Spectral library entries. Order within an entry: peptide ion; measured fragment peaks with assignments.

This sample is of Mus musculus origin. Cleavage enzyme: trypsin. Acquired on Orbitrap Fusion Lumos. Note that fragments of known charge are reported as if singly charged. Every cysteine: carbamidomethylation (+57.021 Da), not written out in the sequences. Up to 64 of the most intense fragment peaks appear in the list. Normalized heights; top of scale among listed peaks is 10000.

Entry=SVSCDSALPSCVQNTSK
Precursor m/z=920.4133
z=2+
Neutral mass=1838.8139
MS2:
140.958 (103), 148.044 (359), 148.052 (409),
148.070 (506), 148.078 (365), 148.102 (144),
153.305 (101), 187.548 (107), 201.688 (104),
363.095 (231) <int(SCD)>, 577.291 (235) <y5>, 588.239 (145),
671.242 (599), 689.253 (196) <b7-18>, 712.985 (136),
769.556 (149), 802.343 (159) <b8-18>, 820.349 (226) <b8>,
923.432 (150) <y8>, 953.644 (153), 961.428 (145),
1002.458 (375) <y9-18>, 1020.475 (10000) <y9>, 1133.562 (1731) <y10>,
1204.586 (198) <y11>, 1291.625 (346) <y12>, 1406.650 (720) <y13>,
1653.722 (157) <y15>
Estimated confidence: almost certain

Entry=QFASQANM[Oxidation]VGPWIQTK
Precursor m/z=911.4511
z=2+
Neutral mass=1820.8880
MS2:
120.081 (166) <F immonium>, 121.642 (117), 128.580 (117),
129.102 (153) <y1-18>, 136.075 (243), 147.112 (184) <y1>,
153.314 (158), 178.295 (115), 183.185 (172),
231.112 (697), 248.139 (1385) <a2>, 248.160 (1572) <y2>,
258.123 (275) <b2-18>, 259.107 (216) <b2-17>, 276.133 (1503) <b2>,
284.139 (241) <int(PW)>, 287.136 (191) <int(ASQ)>, 326.328 (233),
329.159 (362) <b3-18>, 330.144 (1165) <b3-17>, 347.171 (1422) <b3>,
358.208 (976) <y3-18>, 359.191 (1155) <y3-17>, 376.218 (2998) <y3>,
399.166 (424), 414.005 (176), 416.190 (590) <b4-18>,
417.176 (404) <b4-17>, 434.203 (391) <b4>, 467.241 (188),
477.029 (160), 489.301 (1901) <y4>, 527.224 (250),
545.234 (396) <b5-17>, 616.273 (1015) <b6-17>, 718.318 (199),
741.867 (182), 772.433 (2693) <y6>, 829.454 (10000) <y7>,
871.437 (357), 877.347 (2084) <b8-17>, 879.960 (176),
928.524 (3083) <y8>, 959.398 (259), 975.426 (280) <b9-18>,
976.420 (844) <b9-17>, 993.447 (360) <b9>, 1033.445 (295) <b10-17>,
1050.466 (415) <b10>, 1075.550 (1630) <y9>, 1125.601 (778) <y10-64>,
1189.601 (4934) <y10>, 1196.632 (1428) <y11-64>, 1243.610 (208) <y11-17>,
1260.638 (5054) <y11>, 1388.694 (791) <y12>, 1411.736 (262) <y13-64>,
1446.684 (233) <b13>, 1475.732 (3020) <y13>, 1546.768 (1858) <y14>,
1739.881 (3916), 1785.869 (684), 1803.879 (8906)
Estimated confidence: almost certain

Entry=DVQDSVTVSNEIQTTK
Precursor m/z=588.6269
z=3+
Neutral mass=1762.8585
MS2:
129.102 (249) <y1-18>, 136.075 (225), 173.128 (125),
187.107 (1456) <a2>, 201.123 (185), 215.102 (669) <b2>,
215.139 (137), 244.092 (283), 248.160 (270) <y2>,
283.143 (161), 290.153 (163), 331.123 (184) <int(QDS)>,
343.160 (266) <b3>, 349.207 (389) <y3>, 364.165 (124),
397.207 (191), 413.699 (137), 460.738 (241) <y8(2+)>,
464.679 (215), 477.265 (689) <y4>, 496.205 (122),
521.221 (275), 527.210 (133) <b5-18>, 531.240 (119),
545.219 (255) <b5>, 553.229 (631), 560.268 (319),
579.279 (371), 590.350 (1233) <y5>, 618.310 (175),
624.264 (2198), 650.316 (326), 659.335 (132),
709.315 (265), 719.393 (792) <y6>, 723.332 (1002),
727.324 (604) <b7-18>, 731.391 (339), 745.334 (528) <b7>,
763.403 (244), 795.433 (132), 816.371 (246),
826.390 (125) <b8-18>, 833.434 (1495) <y7>, 844.475 (188),
858.485 (299), 902.454 (117) <y8-18>, 903.438 (483) <y8-17>,
920.467 (3154) <y8>, 928.350 (111), 931.446 (110),
935.482 (307), 1013.442 (612), 1019.534 (481) <y9>,
1041.436 (339), 1103.556 (317) <y10-17>, 1112.507 (258),
1120.581 (586) <y10>, 1175.734 (2003), 1521.789 (268),
1531.755 (183) <y14-18>, 1740.985 (335), 1745.951 (1414),
1763.975 (10000)
Estimated confidence: almost certain